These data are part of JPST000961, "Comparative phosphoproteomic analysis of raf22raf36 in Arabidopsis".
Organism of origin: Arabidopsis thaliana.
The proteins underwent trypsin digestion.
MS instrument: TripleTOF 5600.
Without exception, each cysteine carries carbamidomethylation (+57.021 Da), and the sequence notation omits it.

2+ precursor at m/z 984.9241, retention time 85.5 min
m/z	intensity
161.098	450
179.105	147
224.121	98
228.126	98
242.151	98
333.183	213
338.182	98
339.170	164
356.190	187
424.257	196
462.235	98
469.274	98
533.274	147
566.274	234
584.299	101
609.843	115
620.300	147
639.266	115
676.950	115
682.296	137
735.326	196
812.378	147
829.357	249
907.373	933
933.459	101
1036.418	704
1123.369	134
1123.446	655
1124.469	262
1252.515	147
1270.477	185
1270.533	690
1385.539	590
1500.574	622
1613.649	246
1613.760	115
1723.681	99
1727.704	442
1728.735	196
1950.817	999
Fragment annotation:
| m/z | ion |
|---|---|
| 333.183 | y3 |
| 462.235 | y4 |
| 533.274 | y5 |
| 620.300 | y6 |
| 735.326 | y7 |
| 907.373 | y9 |
| 1036.418 | y10 |
| 1123.446 | y11 |
| 1270.533 | y12 |
| 1385.539 | y13 |
| 1500.574 | y14 |
| 1613.649 | y15 |
| 1727.704 | y16 |
| 242.151 | b2 |
| 356.190 | b3 |
| 469.274 | b4 |
| 584.299 | b5 |
| 1723.681 | b16 |
| 1252.515 | y12-H2O |
| 338.182 | b3-H2O |
| 339.170 | b3-NH3 |
| 682.296 | b6-NH3 |
| 829.357 | b7-NH3 |
Best match: QLNLDDFSEGDDSAESAR
Assignment confidence: 99%
Modified residues: none | Elemental formula: C79H121N23O36 | Monoisotopic mass: 1967.8345 Da | Precursor mass error: -0.4 ppm | Explained intensity: 66% | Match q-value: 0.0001